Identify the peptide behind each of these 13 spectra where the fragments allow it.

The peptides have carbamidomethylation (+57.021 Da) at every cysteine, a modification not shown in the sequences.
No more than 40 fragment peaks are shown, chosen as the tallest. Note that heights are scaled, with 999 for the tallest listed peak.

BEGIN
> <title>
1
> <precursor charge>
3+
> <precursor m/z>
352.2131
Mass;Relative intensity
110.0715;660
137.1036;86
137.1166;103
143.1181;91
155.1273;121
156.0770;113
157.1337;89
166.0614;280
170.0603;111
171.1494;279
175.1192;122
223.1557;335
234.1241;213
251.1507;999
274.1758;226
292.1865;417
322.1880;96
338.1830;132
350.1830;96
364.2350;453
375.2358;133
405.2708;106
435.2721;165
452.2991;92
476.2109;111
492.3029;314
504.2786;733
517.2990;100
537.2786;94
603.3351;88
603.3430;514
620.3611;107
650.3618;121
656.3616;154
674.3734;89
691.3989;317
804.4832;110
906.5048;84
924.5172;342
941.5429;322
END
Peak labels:
y1: 155.1273
y2: 292.1865
y3: 405.2708
y4: 492.3029
y5: 620.3611
y6: 691.3989
y7: 804.4832
y8: 941.5429
b2: 251.1507
b3: 364.2350
b4: 435.2721
b6: 650.3618
y1-18: 137.1166
y2-18: 274.1758
y5-17: 603.3351
y6-17: 674.3734
y8-17: 924.5172
a2: 223.1557
int HLA: 322.1880
int SLH: 338.1830
imm(H): 110.0715
Putative peptide: IHLAQSLHK(+8) (99%)
Theoretical neutral mass: 1053.6175 Da | Source protein: Exportin-2 (CSE1L, P55060) | Species: Homo sapiens | Observed mass: 1053.617 Da | Residues the ladder does not order: none

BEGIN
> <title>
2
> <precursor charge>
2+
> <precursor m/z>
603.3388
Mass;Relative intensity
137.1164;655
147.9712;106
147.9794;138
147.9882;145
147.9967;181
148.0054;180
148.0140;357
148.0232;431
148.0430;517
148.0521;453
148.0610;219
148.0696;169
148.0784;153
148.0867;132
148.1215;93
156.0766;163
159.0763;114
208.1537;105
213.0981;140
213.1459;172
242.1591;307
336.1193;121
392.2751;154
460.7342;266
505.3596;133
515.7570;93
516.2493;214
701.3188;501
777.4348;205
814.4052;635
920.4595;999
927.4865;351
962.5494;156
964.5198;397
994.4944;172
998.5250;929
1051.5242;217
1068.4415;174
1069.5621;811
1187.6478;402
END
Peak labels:
y2: 242.1591
y7: 701.3188
y8: 814.4052
y9: 927.4865
y10: 998.5250
y11: 1069.5621
b2: 208.1537
b4: 392.2751
b5: 505.3596
b10: 964.5198
y1-18: 137.1164
Putative peptide: K(+8)AAIISAEGDSK(+8) (99%)
Theoretical neutral mass: 1204.6634 Da | Source protein: Prohibitin 1 (PHB1, P35232) | Species: Homo sapiens | Observed mass: 1204.663 Da | Residues the ladder does not order: S6-D10, S11-K12

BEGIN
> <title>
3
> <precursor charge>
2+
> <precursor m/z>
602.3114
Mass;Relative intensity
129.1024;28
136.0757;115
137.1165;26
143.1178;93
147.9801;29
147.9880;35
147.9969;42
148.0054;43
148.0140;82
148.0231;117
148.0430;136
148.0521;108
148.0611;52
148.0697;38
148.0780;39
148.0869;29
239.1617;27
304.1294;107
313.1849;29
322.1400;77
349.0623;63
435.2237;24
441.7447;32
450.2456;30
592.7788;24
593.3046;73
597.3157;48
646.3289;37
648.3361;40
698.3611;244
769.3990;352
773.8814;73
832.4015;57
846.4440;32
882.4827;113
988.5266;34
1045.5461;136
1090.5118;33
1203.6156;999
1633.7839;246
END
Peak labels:
y2: 313.1849
y3: 450.2456
y4: 597.3157
y5: 698.3611
y6: 769.3990
y7: 882.4827
y7^2+: 441.7447
y8: 1045.5461
b3: 322.1400
b4: 435.2237
b3-18: 304.1294
precursor-18^2+: 593.3046
precursor: 1203.6156
imm(Y): 136.0757
Putative peptide: GTYLATFHQR(+10) (99%)
Theoretical neutral mass: 1202.6072 Da | Source protein: Eukaryotic translation initiation factor 3 subunit B (EIF3B, P55884) | Species: Homo sapiens | Observed mass: 1202.608 Da | Residues the ladder does not order: G1-T2, Q9-R10

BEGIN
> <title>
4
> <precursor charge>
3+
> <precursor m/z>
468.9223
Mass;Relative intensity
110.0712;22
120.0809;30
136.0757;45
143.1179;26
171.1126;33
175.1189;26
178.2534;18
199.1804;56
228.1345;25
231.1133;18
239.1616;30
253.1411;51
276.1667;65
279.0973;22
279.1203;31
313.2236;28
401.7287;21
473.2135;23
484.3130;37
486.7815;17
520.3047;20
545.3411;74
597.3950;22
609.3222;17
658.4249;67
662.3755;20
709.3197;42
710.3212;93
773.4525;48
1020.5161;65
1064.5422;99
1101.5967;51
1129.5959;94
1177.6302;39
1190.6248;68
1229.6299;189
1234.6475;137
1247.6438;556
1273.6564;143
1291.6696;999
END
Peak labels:
y1: 175.1189
y2: 276.1667
y10: 1064.5422
y11: 1177.6302
y12: 1234.6475
y13: 1291.6696
b2: 171.1126
b3: 228.1345
b12: 1129.5959
y13-18: 1273.6564
a2: 143.1179
a12: 1101.5967
Putative peptide: LGGIPVGVVAVETR, carrying a calcium ion in place of two protons (+37.947 Da) at an undetermined site (25%)
Observed mass: 1403.745 Da

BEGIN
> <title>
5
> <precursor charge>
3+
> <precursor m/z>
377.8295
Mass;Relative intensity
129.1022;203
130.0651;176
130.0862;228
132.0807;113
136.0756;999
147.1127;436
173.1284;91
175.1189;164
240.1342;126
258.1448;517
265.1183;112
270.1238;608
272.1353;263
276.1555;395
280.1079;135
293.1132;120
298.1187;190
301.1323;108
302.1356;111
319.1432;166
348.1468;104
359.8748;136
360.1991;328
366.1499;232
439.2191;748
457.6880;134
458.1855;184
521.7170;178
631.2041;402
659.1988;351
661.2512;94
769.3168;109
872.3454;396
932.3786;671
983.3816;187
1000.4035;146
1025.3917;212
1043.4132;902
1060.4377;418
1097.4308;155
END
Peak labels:
y1: 175.1189
y3: 360.1991
y6: 769.3168
y7: 932.3786
y8: 1060.4377
b5: 659.1988
y2-17: 272.1353
y7-18^2+: 457.6880
y8-17: 1043.4132
y8-18^2+: 521.7170
a5: 631.2041
imm(Y): 136.0756
Putative peptide: AQYEEIANR and a calcium ion in place of two protons (+37.947 Da), position not fixed by the fragments (90%)
Source protein: Keratin, type II cytoskeletal 5 (KRT5, P13647) | Species: Homo sapiens | Observed mass: 1130.467 Da

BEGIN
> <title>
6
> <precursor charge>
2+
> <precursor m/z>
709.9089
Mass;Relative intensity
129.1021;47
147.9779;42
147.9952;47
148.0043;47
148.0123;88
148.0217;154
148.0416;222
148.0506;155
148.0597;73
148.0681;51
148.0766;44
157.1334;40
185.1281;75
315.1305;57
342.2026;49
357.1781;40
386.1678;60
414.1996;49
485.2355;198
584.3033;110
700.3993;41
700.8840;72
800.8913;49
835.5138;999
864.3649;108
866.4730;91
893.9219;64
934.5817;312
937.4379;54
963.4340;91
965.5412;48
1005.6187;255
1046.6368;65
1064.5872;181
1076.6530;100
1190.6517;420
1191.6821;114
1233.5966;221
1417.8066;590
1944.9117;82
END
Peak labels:
y8: 835.5138
y9: 934.5817
y10: 1005.6187
y11: 1076.6530
y12: 1191.6821
b5: 414.1996
b6: 485.2355
b7: 584.3033
int AVDA: 357.1781
Putative peptide: GAVDAAVPTNIIAAK(+8) (90%)
Theoretical neutral mass: 1417.8020 Da | Source protein: V-type proton ATPase subunit H (ATP6V1H, Q9UI12) | Species: Homo sapiens | Observed mass: 1417.803 Da | Residues the ladder does not order: G1-V3, P8-K15

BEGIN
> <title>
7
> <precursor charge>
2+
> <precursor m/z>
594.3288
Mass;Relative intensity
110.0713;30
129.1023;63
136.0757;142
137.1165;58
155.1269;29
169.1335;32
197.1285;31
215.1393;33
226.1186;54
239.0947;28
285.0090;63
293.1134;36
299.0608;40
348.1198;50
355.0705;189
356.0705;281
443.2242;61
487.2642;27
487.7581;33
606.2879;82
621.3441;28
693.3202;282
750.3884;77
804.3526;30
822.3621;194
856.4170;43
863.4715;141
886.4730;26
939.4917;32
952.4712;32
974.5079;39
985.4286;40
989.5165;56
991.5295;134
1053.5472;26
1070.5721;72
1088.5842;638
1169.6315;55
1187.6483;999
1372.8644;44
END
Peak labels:
y1: 155.1269
y5: 621.3441
y6: 750.3884
y7: 863.4715
y8: 991.5295
y9: 1088.5842
b2: 197.1285
y1-18: 137.1165
y8-17: 974.5079
y8-18^2+: 487.2642
y8-17^2+: 487.7581
y9-18: 1070.5721
a2: 169.1335
precursor: 1187.6483
imm(H): 110.0713
Putative peptide: VPQIEVETHK(+8) (99%)
Theoretical neutral mass: 1186.6437 Da | Source protein: Cytoplasmic dynein 1 heavy chain 1 (DYNC1H1, Q14204) | Species: Homo sapiens | Observed mass: 1186.643 Da | Residues the ladder does not order: V6-H9

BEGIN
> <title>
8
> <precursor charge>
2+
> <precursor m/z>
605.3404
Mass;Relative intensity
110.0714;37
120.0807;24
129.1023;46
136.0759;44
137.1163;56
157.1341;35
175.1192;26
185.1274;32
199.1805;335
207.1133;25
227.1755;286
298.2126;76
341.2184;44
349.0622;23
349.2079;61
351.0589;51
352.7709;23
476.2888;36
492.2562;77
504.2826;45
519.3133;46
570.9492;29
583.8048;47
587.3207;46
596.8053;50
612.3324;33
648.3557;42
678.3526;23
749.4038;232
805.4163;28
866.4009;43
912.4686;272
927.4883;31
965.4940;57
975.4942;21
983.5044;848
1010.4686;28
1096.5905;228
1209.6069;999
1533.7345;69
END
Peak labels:
y3: 349.2079
y5: 519.3133
y6: 648.3557
y7: 749.4038
y8: 912.4686
y9: 983.5044
y9^2+: 492.2562
y10: 1096.5905
b2: 227.1755
b3: 298.2126
y1-18: 137.1163
y9-18: 965.4940
a2: 199.1805
int LA-28: 157.1341
int LA: 185.1274
imm(H): 110.0714
imm(Y): 136.0759
Putative peptide: ILAYTEGLHGK(+8) (99%)
Theoretical neutral mass: 1208.6645 Da | Source protein: Lipopolysaccharide-responsive and beige-like anchor protein (LRBA, P50851) | Species: Homo sapiens | Observed mass: 1208.666 Da | Residues the ladder does not order: G7-L8, H9-K11

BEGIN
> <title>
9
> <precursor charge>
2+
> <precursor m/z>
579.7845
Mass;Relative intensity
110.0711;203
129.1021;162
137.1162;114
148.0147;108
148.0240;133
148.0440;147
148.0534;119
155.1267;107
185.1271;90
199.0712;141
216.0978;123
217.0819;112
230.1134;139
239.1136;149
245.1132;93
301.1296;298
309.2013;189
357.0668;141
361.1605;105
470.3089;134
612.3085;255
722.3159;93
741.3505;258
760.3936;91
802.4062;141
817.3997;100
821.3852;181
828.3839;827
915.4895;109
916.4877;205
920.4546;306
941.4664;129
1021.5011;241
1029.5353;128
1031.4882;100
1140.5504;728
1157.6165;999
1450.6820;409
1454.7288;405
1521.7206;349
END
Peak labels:
y1: 185.1271
y5: 722.3159
y6: 821.3852
y7: 920.4546
y8: 1021.5011
b2: 239.1136
imm(H): 110.0711
Putative peptide: HTVVVYCDR(+10) (85%)
Theoretical neutral mass: 1157.5527 Da | Source protein: Dephospho-CoA kinase domain-containing protein (DCAKD, Q8WVC6) | Species: Homo sapiens | Observed mass: 1157.554 Da | Residues the ladder does not order: V5-D8

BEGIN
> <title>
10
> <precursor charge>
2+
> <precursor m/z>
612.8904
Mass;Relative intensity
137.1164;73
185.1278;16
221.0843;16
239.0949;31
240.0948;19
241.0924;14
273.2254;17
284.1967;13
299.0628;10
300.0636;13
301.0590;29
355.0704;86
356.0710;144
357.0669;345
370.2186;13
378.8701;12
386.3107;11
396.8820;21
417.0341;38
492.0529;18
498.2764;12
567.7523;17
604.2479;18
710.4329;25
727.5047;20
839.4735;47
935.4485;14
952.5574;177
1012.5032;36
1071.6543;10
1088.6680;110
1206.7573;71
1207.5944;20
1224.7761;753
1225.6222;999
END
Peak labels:
y3: 370.2186
y4: 498.2764
y6: 710.4329
y7: 839.4735
y8: 952.5574
y9: 1088.6680
b2: 273.2254
b3: 386.3107
b6: 727.5047
y1-18: 137.1164
precursor: 1224.7761
Putative peptide: K(+8)K(+8)LEVLQSQK(+8) (90%)
Theoretical neutral mass: 1223.7664 Da | Source protein: Tyrosine-protein phosphatase non-receptor type 6 (PTPN6, P29350) | Species: Homo sapiens | Observed mass: 1223.766 Da | Residues the ladder does not order: V5-L6, S8-K10

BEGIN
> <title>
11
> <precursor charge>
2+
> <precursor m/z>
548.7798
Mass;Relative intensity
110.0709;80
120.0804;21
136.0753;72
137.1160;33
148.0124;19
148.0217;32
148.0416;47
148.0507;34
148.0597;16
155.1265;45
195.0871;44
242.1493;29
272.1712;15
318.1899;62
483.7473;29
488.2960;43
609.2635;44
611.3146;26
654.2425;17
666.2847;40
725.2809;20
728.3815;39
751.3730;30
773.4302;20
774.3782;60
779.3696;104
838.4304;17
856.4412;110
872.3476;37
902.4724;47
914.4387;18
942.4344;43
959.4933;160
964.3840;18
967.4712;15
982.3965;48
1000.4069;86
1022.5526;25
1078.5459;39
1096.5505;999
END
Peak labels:
y1: 155.1265
y2: 318.1899
y4: 488.2960
y7: 773.4302
y8: 902.4724
y9: 959.4933
b2: 195.0871
b6: 609.2635
b7: 666.2847
b8: 779.3696
b9: 942.4344
y1-18: 137.1160
a8: 751.3730
a9: 914.4387
precursor: 1096.5505
imm(H): 110.0709
imm(Y): 136.0753
Putative peptide: HGEAVDGLYK(+8) (99%)
Theoretical neutral mass: 1095.5440 Da | Source protein: Dihydroorotate dehydrogenase (quinone), mitochondrial (DHODH, Q02127) | Species: Homo sapiens | Observed mass: 1095.545 Da | Residues the ladder does not order: A4-D6

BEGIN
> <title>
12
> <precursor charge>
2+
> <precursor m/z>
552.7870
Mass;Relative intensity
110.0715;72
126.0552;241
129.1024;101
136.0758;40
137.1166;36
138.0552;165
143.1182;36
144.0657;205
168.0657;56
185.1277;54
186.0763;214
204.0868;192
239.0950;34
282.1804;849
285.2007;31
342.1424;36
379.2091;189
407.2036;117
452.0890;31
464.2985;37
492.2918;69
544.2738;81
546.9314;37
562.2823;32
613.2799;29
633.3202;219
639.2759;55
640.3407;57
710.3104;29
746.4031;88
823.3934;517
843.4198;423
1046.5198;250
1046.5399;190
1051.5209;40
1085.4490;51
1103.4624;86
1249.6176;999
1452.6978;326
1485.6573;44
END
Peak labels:
y2: 282.1804
y5: 613.2799
b2: 185.1277
b4: 379.2091
b5: 492.2918
b8: 823.3934
a5: 464.2985
precursor-17^2+: 544.2738
imm(H): 110.0715
Putative peptide: LAGHLSEDPR(+10) (45%)
Observed mass: 1103.559 Da

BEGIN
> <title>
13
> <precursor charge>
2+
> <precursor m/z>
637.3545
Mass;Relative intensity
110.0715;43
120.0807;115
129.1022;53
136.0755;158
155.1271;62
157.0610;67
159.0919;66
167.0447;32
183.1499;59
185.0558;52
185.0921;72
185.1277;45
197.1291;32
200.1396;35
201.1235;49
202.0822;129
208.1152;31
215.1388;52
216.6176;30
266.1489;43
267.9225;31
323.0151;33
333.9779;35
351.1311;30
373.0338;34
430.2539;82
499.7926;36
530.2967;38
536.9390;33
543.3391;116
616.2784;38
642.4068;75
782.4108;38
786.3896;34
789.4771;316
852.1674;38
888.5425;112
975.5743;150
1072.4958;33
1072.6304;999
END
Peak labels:
y1: 155.1271
y3: 430.2539
y4: 543.3391
y5: 642.4068
y6: 789.4771
y7: 888.5425
y8: 975.5743
y9: 1072.6304
b2: 202.0822
b2-17: 185.0558
int PS: 185.0921
int PSVFV: 530.2967
imm(F): 120.0807
Putative peptide: SNPSVFVIFQK(+8) (99%)
Theoretical neutral mass: 1272.6958 Da | Source protein: Zinc finger CCCH-type antiviral protein 1 (ZC3HAV1, Q7Z2W4) | Species: Homo sapiens | Observed mass: 1272.694 Da | Residues the ladder does not order: S1-N2, F9-Q10

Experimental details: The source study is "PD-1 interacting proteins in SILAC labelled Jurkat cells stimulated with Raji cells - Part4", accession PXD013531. Sample organism: Homo sapiens. Proteolytic enzyme: trypsin. For these measurements the instrument was Orbitrap Fusion Lumos. Processing: isotope clusters collapsed and converted to charge 1; other peaks left as measured.